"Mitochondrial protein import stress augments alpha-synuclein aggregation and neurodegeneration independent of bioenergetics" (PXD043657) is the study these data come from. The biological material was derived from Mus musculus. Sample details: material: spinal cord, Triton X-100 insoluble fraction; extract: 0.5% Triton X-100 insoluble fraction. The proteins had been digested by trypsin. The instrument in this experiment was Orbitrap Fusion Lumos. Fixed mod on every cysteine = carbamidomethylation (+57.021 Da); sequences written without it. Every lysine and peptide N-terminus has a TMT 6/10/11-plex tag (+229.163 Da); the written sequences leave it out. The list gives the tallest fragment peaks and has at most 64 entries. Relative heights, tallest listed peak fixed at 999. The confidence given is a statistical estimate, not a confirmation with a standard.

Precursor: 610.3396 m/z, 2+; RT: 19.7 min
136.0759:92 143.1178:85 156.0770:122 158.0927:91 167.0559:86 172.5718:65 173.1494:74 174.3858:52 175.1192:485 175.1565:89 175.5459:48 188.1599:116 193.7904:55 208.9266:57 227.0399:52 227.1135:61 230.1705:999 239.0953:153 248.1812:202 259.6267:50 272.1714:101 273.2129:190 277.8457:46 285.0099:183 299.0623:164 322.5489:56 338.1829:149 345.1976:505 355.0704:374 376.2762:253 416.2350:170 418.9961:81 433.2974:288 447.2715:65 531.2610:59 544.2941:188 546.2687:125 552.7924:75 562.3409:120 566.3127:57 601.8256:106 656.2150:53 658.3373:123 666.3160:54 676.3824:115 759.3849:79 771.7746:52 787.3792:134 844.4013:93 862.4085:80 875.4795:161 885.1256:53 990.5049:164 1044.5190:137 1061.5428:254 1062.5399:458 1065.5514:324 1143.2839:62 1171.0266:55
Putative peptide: DAQNEGK, very high
PTMs: only the fixed ones
Molecular formula: C45[13C]8H88N12[15N]2O18
Error: +3.0 ppm
Explained intensity: 38%
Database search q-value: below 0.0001
Measured neutral mass: 1218.665 Da
Order taken from the database: none
Fragment annotation:
| m/z | ion |
|---|---|
| 230.1705 | cleaved tag |
| 345.1976 | b1 |
| 376.2762 | y1 |
| 416.2350 | b2 |
| 433.2974 | y2 |
| 544.2941 | b3 |
| 562.3409 | y3 |
| 601.8256 | p-NH3++ |
| 658.3373 | b4 |
| 676.3824 | y4 |
| 759.3849 | a5 |
| 787.3792 | b5 |
| 844.4013 | b6 |
| 875.4795 | y6 |